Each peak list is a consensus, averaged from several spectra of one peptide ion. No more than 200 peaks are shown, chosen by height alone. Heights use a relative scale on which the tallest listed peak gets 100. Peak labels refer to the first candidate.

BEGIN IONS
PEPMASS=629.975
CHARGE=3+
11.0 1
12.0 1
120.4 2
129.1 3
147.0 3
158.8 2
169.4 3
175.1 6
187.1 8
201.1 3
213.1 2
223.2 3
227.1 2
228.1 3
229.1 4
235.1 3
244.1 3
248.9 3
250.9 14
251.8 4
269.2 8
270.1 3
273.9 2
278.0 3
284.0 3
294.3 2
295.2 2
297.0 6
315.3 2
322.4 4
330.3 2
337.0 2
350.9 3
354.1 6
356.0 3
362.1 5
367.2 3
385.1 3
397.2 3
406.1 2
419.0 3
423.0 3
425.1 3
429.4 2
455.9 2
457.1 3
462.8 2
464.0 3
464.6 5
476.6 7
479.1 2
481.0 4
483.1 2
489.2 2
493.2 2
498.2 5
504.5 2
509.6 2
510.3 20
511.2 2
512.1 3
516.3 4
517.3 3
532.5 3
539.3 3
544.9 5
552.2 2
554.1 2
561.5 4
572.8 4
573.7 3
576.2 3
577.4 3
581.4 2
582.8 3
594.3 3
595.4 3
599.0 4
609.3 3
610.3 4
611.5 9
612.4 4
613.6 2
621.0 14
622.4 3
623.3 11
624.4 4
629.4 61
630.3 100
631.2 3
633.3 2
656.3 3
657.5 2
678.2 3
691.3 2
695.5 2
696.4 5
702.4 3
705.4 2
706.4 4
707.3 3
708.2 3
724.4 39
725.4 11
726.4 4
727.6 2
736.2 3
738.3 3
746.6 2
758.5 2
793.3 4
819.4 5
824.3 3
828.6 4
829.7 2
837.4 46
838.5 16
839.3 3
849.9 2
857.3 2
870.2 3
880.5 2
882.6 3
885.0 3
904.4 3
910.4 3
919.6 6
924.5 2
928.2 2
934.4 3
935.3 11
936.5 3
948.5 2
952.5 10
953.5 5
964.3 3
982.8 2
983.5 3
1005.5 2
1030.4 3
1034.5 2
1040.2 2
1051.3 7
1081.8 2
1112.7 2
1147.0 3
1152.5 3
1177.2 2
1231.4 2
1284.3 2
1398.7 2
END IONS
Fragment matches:
ion	m/z
y1 +R	175.1
y2 +F	322.4
y4 +ST	510.3
y5 +L	623.3
y6 +T	724.4
y7 +I	837.4
b2 +FC[+45.9877]	297.0
b3 +G	354.1
b4 +A	425.1
b5 +E	554.1
b9	952.5
b9++	476.6
b10 +V	1051.3
y7-H2O	819.4
y8-NH3	919.6
b9-NH3	935.3
y4 13C	511.2
y5 13C	624.4
y6 13C	725.4
b9 13C	953.5
Rank 1: FC[+45.9877]GAEGLNNVITLSTFR
Certainty: almost certain, 99%
Formula: C82H130N22O25S2; Explained intensity: 28%; Bonds covered: 11 of 16; Protein match: Thiol peroxidase (tpx, P0A862); Protein's organism: Escherichia coli

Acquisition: The sample under study is from Escherichia coli. Peptide fragmentation: HCD. The fragment scans are low resolution (about ±0.5 m/z).